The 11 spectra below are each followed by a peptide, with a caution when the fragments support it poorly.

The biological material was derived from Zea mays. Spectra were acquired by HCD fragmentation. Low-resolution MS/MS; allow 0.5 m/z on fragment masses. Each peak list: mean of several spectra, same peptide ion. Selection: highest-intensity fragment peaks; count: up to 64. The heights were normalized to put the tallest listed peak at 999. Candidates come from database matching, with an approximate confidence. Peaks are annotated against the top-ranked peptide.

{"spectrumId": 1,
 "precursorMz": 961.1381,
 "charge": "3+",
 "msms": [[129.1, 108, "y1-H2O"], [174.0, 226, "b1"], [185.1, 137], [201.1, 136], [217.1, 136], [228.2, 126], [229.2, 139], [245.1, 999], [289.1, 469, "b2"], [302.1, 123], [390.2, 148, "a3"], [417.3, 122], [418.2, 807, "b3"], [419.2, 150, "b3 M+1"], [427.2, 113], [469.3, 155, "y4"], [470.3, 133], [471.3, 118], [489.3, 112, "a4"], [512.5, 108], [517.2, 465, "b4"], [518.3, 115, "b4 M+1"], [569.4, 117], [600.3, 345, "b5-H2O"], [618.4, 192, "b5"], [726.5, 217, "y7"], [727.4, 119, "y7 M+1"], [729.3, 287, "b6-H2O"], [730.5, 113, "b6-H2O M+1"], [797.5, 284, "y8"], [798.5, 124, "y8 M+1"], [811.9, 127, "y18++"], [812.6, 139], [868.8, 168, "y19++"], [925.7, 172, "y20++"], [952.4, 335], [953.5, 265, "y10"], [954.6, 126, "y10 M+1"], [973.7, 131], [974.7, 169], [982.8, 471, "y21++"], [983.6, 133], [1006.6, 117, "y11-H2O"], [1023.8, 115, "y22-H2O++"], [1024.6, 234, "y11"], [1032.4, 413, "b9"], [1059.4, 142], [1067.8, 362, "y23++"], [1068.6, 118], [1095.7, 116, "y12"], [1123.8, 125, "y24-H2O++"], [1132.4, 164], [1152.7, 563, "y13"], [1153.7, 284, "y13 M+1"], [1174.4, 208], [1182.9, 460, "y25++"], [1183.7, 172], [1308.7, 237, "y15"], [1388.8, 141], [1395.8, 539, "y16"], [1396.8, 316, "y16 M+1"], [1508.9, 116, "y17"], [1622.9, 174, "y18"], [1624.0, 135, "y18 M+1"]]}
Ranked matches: {"[+42.0106]-MDEVTEAVN[+0.9840]NLNISGVGAAGVAGAEGHKK": "55%", "[+42.0106]-MDEVTEAVNN[+0.9840]LNISGVGAAGVAGAEGHKK": "25%", "[+42.0106]-MDEVTEAVNNLN[+0.9840]ISGVGAAGVAGAEGHKK": "20%"}

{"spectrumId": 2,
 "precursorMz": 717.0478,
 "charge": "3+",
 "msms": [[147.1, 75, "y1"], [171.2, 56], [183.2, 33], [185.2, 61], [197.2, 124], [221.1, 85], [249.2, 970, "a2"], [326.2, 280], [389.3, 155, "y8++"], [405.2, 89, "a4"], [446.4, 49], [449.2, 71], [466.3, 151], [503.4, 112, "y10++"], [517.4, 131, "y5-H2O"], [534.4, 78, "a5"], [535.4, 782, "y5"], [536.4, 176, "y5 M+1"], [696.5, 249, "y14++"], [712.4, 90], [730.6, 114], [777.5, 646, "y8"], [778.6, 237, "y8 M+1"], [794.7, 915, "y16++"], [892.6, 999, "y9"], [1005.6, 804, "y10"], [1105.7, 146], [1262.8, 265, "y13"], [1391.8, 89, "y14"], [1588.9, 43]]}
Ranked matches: {"LYGVEPVESAVLN[+0.9840]GGKPGPHK": "90%"}
Theoretical neutral mass: 2148.1215 Da

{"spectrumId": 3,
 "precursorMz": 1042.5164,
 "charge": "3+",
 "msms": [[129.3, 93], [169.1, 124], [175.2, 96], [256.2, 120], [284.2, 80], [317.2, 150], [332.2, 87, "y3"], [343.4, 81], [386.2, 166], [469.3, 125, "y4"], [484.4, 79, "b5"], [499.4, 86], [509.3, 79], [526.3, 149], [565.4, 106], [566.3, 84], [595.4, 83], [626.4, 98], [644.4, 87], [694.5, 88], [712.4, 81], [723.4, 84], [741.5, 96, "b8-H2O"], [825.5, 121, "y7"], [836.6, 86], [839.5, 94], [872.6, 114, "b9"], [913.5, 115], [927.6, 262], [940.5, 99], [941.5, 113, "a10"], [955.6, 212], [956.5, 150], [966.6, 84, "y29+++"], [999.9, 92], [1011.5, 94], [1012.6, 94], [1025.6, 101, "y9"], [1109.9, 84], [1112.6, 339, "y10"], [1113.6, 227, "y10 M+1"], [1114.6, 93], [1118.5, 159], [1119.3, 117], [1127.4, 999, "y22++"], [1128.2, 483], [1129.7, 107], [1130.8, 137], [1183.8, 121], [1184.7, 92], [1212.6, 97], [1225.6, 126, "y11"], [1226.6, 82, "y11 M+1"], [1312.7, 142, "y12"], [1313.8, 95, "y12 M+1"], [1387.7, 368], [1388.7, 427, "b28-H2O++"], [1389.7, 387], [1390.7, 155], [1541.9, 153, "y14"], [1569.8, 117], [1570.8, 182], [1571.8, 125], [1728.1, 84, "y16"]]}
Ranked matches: {"LDPASSSTLPASGN[+0.9840]VSVTQSLSVTNNQHGQK": "95%"}
Theoretical neutral mass: 3124.5273 Da

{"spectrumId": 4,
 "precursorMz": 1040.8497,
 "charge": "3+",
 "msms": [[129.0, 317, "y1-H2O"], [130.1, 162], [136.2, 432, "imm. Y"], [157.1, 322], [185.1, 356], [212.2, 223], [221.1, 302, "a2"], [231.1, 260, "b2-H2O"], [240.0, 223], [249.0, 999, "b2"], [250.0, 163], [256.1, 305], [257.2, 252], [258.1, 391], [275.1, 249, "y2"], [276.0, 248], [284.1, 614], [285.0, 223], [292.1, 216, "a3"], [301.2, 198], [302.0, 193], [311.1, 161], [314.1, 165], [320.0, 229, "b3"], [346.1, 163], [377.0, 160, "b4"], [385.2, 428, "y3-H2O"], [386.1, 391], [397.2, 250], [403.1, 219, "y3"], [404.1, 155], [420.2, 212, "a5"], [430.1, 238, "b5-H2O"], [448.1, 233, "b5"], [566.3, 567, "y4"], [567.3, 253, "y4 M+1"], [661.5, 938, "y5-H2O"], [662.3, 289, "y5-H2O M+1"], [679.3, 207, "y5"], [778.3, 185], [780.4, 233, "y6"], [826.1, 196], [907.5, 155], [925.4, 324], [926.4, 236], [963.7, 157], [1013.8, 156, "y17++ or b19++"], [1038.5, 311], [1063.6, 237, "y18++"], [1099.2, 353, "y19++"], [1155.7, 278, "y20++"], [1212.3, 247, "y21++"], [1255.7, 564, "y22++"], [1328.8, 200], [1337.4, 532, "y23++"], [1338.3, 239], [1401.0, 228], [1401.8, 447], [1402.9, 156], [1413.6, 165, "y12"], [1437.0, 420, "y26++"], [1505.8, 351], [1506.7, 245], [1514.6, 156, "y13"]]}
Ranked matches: {"M[+15.9949]TAGAYSLLAVVLYHTGDFN[+0.9840]QATIYQQK": "55%", "M[+15.9949]TAGAYSLLAVVLYHTGDFNQ[+0.9840]ATIYQQK": "40%"}

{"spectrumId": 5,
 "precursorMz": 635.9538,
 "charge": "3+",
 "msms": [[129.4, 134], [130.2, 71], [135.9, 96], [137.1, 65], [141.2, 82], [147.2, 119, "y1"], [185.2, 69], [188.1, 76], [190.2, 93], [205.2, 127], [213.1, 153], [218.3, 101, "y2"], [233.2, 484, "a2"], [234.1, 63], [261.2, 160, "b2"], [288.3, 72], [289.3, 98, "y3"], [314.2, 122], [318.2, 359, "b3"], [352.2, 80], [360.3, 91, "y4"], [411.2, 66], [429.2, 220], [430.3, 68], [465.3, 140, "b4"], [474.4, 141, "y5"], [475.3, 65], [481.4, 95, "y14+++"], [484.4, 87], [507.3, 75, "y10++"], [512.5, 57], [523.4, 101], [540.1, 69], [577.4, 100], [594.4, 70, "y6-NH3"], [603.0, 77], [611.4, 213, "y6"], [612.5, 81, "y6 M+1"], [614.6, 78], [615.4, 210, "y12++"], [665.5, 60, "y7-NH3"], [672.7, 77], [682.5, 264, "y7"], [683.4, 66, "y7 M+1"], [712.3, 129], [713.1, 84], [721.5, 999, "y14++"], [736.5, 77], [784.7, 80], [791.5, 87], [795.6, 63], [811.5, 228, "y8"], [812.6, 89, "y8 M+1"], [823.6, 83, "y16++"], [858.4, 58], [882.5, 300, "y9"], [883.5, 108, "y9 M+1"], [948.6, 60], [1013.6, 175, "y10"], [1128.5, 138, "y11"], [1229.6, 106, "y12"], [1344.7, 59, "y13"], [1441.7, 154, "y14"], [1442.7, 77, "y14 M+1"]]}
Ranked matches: {"LFGM[+15.9949]PDTDMAEAHNAAAK": "99%"}
Theoretical neutral mass: 1904.8397 Da

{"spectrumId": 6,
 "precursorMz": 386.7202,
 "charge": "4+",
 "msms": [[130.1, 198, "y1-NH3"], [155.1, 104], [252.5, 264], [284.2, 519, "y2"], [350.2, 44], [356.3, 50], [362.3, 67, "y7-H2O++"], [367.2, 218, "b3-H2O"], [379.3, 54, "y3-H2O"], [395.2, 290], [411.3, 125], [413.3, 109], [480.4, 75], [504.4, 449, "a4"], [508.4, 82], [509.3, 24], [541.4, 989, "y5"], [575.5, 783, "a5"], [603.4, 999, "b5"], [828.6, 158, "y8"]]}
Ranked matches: {"LRDFALSSIGSLHK": "90%"}
Theoretical neutral mass: 1542.8518 Da

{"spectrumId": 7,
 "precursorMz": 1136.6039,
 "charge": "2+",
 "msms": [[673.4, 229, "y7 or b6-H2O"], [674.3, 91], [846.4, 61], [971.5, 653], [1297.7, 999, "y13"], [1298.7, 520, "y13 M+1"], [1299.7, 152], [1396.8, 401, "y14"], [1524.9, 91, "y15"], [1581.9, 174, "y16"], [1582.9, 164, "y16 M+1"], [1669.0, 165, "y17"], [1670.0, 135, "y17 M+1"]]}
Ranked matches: {"[+42.0106]-MLAVFSGQVVEVPAELVAAGSR": "90%"}
Theoretical neutral mass: 2271.1933 Da

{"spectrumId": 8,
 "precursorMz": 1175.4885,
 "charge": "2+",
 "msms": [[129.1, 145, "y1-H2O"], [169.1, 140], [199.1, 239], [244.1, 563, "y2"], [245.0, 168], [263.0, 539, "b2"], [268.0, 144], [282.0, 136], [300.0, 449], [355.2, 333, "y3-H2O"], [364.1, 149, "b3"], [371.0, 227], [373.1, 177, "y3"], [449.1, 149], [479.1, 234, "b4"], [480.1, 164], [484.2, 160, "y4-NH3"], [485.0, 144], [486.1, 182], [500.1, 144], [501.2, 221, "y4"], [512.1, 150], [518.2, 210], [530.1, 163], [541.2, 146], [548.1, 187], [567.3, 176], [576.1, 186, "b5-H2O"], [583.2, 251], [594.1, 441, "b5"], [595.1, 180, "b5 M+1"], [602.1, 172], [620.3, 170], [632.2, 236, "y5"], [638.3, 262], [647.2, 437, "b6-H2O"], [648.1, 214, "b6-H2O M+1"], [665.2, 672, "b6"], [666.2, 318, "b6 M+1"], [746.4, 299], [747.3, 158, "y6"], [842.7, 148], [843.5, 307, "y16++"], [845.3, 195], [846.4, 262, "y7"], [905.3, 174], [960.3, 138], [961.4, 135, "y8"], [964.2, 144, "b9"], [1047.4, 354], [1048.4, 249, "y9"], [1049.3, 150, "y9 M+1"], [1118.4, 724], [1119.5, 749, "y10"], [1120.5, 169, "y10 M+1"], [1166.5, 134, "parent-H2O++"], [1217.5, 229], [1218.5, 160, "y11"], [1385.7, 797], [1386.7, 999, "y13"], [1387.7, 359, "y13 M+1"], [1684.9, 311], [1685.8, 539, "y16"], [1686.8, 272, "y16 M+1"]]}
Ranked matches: {"M[+15.9949]DTDDAPSDPAVASDVN[+0.9840]MQEPK": "98%"}
Theoretical neutral mass: 2348.9624 Da

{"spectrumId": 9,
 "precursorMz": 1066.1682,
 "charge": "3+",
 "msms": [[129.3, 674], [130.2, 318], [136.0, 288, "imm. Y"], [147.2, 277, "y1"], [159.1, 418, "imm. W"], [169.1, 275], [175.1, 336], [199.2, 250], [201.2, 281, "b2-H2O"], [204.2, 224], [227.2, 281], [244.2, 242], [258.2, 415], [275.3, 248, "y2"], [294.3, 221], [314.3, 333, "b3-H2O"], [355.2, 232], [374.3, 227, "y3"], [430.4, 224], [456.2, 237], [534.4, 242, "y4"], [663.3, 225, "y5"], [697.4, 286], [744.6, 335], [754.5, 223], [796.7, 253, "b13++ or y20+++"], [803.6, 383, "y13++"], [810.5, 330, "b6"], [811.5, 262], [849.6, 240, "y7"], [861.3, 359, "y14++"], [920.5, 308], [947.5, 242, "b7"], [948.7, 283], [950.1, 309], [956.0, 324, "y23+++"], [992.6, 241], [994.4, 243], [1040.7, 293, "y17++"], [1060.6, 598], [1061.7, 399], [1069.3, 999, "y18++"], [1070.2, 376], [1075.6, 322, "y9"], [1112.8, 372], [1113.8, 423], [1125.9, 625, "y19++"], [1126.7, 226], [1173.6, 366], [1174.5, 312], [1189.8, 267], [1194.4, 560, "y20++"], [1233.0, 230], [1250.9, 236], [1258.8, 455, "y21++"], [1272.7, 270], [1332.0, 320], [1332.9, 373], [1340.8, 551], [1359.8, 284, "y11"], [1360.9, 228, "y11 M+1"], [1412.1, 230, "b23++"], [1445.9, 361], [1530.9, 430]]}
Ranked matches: {"MSLWYEHLGMLDDVFQRPESVEC[+57.0215]VQK": "99%"}
Theoretical neutral mass: 3195.4828 Da

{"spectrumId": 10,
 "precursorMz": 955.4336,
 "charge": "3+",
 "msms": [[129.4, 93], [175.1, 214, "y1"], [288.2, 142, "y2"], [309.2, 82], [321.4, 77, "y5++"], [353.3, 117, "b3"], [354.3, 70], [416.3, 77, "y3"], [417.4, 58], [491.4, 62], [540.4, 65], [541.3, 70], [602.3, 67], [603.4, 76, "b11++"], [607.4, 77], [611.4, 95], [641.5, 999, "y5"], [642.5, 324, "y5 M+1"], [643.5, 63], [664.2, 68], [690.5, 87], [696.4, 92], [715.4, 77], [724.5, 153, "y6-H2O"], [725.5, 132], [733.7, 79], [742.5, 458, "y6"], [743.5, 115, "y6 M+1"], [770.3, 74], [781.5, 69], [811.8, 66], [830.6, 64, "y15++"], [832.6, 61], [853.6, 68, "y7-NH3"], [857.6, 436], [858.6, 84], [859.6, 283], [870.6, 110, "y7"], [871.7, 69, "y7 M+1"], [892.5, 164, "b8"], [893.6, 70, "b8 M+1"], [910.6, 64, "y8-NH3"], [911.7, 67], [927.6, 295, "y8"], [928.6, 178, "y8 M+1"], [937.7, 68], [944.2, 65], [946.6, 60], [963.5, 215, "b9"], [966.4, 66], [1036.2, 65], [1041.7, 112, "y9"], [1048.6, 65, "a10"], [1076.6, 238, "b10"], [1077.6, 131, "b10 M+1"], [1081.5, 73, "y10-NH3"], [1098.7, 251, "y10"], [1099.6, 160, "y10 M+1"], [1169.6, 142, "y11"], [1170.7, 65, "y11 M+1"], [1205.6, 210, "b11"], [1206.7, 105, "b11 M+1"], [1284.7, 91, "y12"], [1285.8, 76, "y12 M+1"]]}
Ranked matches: {"NTHPPETDAIEM[+15.9949]NNDAGNGQTPQQLR": "99%"}
Theoretical neutral mass: 2863.2791 Da

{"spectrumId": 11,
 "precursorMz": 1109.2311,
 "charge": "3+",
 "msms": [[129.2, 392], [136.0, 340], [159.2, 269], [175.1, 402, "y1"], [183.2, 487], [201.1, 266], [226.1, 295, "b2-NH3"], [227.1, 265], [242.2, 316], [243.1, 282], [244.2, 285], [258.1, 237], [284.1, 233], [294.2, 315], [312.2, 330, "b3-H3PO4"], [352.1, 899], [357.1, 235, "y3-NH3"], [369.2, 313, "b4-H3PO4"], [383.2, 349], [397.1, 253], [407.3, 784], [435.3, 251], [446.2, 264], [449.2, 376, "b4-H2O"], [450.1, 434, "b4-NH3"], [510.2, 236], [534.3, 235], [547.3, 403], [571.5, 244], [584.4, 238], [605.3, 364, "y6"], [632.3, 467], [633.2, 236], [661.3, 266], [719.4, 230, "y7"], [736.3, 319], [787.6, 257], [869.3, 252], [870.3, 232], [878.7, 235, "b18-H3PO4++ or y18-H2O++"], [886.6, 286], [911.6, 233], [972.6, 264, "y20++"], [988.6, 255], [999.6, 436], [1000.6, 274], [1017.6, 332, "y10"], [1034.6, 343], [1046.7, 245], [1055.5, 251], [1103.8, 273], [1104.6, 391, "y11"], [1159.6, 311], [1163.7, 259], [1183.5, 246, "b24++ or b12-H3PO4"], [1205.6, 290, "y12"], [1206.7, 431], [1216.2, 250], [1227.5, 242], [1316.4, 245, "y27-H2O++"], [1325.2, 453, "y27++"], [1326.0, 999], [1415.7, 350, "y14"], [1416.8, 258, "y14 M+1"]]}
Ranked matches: {"QNS[+79.9663]GPLPPVLPTTGLITSGPITSGQLNSSGAQR": "90%"}
Theoretical neutral mass: 3324.6715 Da